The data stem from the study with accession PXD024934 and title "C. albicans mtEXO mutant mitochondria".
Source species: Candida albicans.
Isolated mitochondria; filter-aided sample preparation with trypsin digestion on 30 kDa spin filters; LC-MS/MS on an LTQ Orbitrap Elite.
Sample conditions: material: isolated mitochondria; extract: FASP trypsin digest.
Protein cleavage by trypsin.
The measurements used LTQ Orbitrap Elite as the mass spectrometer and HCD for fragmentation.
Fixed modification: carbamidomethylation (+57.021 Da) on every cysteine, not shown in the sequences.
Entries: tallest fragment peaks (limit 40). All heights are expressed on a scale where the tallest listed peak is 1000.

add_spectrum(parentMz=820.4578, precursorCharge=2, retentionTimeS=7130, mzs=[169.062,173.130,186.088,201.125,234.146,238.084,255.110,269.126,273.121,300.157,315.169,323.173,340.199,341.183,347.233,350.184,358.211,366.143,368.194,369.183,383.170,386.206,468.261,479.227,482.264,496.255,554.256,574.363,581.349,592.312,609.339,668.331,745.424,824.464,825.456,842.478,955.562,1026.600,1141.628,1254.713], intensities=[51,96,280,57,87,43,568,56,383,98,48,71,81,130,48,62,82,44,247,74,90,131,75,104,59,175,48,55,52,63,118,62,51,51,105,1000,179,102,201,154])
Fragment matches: 169.062 b2-NH3; 173.130 int(SI-CO); 186.088 b2; 201.125 int(SI); 234.146 y2; 255.110 b3-H2O; 269.126 int(PGN); 273.121 b3; 300.157 int(IDA); 315.169 int(NSI); 347.233 y3; 358.211 a4; 368.194 b4-H2O; 369.183 b4-NH3; 383.170 int(PGNN); 386.206 b4; 482.264 b5-NH3; 496.255 int(PGNNL); 574.363 y5; 609.339 int(PGNNLL); 668.331 b7-NH3; 745.424 y7; 824.464 y8-H2O; 825.456 y8-NH3; 842.478 y8; 955.562 y9; 1026.600 y10; 1141.628 y11; 1254.713 y12
Shortlist:
  ANSIIDALPGNNLLSK - 0.99
Modifications: none; Calculated monoisotopic mass: 1638.8941 Da; Precursor mass error: +4.2 ppm; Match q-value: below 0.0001; Observed mass: 1638.901 Da; Order not shown by the fragments: A1-N2, G10-N11, N12-L13, S15-K16